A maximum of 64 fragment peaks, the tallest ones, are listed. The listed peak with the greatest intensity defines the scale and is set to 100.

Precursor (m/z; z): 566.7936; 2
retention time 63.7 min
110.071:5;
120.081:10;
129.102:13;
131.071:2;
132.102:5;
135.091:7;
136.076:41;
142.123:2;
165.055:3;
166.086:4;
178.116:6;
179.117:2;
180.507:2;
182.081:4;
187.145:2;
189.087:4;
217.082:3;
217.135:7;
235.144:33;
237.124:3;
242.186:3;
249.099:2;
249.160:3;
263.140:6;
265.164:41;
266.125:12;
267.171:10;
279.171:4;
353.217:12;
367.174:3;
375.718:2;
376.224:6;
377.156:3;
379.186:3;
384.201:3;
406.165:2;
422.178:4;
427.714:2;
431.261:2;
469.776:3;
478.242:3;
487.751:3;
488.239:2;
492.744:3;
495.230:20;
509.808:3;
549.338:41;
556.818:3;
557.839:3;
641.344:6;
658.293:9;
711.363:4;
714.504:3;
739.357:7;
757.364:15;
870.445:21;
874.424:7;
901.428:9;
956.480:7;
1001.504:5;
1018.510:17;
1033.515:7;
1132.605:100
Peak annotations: 132.102 y1+ +L | 279.171 y2+ +F | 376.224 y3+ +P | 641.344 y5+ +HQ | 870.445 y7+ +TQ | 1033.515 y8+ +Y | 263.140 b2+ +VY | 757.364 b6+ | 379.186 b6++ | 427.714 b7++ +P | 739.357 b6-H2O+ | 235.144 a2+ | 367.174 internal-TQH | 495.230 internal-TQHQ | 110.071 imm(H) | 120.081 imm(F) | 136.076 imm(Y)
Peptide: VYTQHQPFL (0.99)
Mods: none; Elemental formula: C54H77N13O14; Calculated monoisotopic mass: 1131.5713 Da; Share of listed intensity explained: 33%; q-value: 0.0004; Protein: Vacuolar protein sorting-associated protein 45 (VPS45, Q9NRW7); Taxon: Homo sapiens; Neutral mass: 1131.573 Da

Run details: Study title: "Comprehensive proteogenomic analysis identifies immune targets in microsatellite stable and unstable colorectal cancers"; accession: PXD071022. The sample material stems from Homo sapiens. The sample: material: primary tumor tissue (large intestine); clinical group: colorectal adenocarcinoma; extract: HLA class I peptides (W6/32 immunoprecipitation). These are peptides measured without any protease digest. Instrument used: Orbitrap Ascend.